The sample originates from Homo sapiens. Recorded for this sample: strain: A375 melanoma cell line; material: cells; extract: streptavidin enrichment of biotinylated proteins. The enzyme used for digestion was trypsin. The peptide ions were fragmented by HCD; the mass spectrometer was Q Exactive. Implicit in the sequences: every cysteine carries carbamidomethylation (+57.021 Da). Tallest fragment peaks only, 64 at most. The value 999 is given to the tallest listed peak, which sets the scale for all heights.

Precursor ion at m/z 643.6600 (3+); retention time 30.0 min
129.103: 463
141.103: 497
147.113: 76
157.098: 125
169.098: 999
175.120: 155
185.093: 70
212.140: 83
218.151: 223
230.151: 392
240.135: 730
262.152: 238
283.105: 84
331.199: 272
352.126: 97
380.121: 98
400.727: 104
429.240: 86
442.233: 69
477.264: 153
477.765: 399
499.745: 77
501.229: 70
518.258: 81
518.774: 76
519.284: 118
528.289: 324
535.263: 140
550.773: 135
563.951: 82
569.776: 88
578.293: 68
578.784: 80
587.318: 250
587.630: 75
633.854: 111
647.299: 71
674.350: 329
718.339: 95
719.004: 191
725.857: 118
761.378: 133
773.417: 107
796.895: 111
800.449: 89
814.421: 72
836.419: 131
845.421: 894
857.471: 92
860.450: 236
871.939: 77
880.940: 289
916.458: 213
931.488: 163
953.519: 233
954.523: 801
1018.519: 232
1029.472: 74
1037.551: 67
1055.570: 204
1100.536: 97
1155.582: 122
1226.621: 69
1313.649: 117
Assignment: PAAPAAHSAHSASVSPVESR
Estimated probability: 99%
Calculated mass: 1927.9500 Da | Precursor error: +4.2 ppm | Share of listed intensity explained: 56% | Bond coverage: 17 of 19 | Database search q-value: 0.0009 | Source protein: Splicing factor, suppressor of white-apricot homolog (SFSWAP, Q12872) | Position in protein: 879-898 | Taxon: Homo sapiens
Matched peaks:
  169.10 b2
  845.42 y17++
  240.14 b3
  141.10 a2
  674.35 y6
  880.94 y18++
  587.32 y5
  262.15 y2
  860.45 y8
  1018.52 y10
  916.46 y19++
  931.49 y9
  175.12 y1
  535.26 b12++
  761.38 y15++
  836.42 y17-H2O++
  157.10 int. SP-CO
  1155.58 y11
  725.86 y14++
  1313.65 y13
  796.90 y16++
  773.42 y7
  569.78 b13-H2O++
  212.14 a3
  563.95 y17+++
  578.78 b13++
  871.94 y18-H2O++
  499.75 b11++
  587.63 y18+++
  185.09 int. SP
  1226.62 y12
  578.29 y11++